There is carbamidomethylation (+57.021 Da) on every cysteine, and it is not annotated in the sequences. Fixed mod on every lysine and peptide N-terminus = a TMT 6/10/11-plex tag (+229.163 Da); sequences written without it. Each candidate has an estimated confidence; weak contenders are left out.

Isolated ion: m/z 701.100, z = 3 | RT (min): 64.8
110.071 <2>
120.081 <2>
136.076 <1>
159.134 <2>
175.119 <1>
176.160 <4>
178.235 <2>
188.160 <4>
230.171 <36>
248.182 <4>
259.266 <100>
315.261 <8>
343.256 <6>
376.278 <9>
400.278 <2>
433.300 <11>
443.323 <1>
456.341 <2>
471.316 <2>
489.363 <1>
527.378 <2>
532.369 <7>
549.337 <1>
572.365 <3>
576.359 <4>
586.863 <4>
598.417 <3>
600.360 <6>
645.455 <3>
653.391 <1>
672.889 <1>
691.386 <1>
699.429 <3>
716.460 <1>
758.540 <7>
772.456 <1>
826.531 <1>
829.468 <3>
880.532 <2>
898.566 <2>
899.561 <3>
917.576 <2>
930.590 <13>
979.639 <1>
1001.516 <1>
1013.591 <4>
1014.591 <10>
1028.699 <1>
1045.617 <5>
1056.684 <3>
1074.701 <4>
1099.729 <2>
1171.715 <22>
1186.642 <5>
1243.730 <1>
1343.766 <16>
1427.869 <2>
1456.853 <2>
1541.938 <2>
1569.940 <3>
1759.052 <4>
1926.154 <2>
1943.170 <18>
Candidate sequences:
  IGAEVKDGDLLVGK - 0.99
Modifications: only the fixed ones; Elemental formula: C86[13C]12H168N19[15N]3O27; Monoisotopic mass: 2100.2763 Da; Intensity explained: 46%; Backbone bonds with an ion: 12 of 13; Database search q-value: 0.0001; Source protein: DNA-directed RNA polymerase subunit beta (rpoB, P37870); Measured neutral mass: 2100.278 Da; Residues the ladder does not order: G8-D9
Peaks accounted for:
m/z 230.171: tag ion
m/z 315.261: a1
m/z 343.256: b1
m/z 376.278: y1
m/z 400.278: b2
m/z 433.300: y2
m/z 443.323: a3
m/z 471.316: b3
m/z 532.369: y3
m/z 572.365: a4
m/z 600.360: b4
m/z 645.455: y4
m/z 699.429: b5
m/z 758.540: y5
m/z 930.590: y7
m/z 1028.699: a6
m/z 1045.617: y8
m/z 1056.684: b6
m/z 1171.715: b7
m/z 1343.766: b9
m/z 1456.853: b10
m/z 1541.938: a11
m/z 1569.940: b11
m/z 1759.052: y13

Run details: This one is from Bacillus subtilis PY79. Conditions of this sample: strain: PY79; material: mature spores; extract: high pH reversed-phase peptide fraction; fraction: 4. Proteolysis: trypsin. Analysis was carried out on Orbitrap Fusion.